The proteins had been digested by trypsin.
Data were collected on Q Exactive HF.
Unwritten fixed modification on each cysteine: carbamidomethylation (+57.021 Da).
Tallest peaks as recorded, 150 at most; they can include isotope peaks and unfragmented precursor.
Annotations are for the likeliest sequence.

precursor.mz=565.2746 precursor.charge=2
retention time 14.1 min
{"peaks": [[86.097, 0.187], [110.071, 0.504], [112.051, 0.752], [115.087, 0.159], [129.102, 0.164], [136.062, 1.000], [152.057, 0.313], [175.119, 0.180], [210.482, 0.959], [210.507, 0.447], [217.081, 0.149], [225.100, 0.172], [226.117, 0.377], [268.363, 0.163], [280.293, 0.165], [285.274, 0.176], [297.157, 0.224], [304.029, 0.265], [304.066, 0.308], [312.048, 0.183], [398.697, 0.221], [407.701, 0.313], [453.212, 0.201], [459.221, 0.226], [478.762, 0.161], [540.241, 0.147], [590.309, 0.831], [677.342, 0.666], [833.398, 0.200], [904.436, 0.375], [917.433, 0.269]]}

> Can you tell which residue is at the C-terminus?
Arginine (R)

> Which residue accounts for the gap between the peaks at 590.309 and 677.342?
Difference 87.033, in line with serine (S) (residue mass 87.032).

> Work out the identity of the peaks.
175.12 -> y1, 590.31 -> y5, 677.34 -> y6, 407.70 -> y7++, 217.08 -> b2, 453.21 -> b4, 540.24 -> b5, 398.70 -> y7-H2O++, 110.07 -> imm. H

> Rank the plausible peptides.
TDVHSPGNFR - almost certain

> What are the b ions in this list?
b2, b4 and b5.